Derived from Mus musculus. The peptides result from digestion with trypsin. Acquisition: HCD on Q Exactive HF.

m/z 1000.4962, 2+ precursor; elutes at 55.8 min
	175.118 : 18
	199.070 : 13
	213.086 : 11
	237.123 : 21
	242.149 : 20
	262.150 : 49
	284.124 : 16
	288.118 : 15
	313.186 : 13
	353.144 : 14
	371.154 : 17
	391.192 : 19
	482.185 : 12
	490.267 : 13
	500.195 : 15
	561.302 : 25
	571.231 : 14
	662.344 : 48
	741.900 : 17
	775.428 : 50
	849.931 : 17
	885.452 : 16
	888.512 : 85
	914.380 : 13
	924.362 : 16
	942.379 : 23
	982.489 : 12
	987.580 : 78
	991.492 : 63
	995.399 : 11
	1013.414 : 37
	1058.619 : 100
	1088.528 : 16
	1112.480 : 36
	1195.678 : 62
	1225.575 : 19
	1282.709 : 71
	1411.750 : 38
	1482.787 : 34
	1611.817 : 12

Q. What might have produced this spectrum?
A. ETASEAESHAVLLTAVESR
P(correct): 0.99

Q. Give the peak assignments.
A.
y_1: 175.12
b_2-H2O: 213.09
y_2: 262.15
b_3-H2O: 284.12
int. ASE: 288.12
b_4-H2O: 371.15
y_3: 391.19
b_5-H2O: 500.20
y_5: 561.30
b_6-H2O: 571.23
y_6: 662.34
y_14 2+: 741.90
y_7: 775.43
y_16 2+: 849.93
y_17 2+: 885.45
y_8: 888.51
a_9: 914.38
b_9-H2O: 924.36
b_9: 942.38
y_9: 987.58
parent-H2O 2+: 991.49
b_10-H2O: 995.40
b_10: 1013.41
y_10: 1058.62
b_11: 1112.48
y_11: 1195.68
b_12: 1225.58
y_12: 1282.71
y_13: 1411.75
y_14: 1482.79
y_15: 1611.82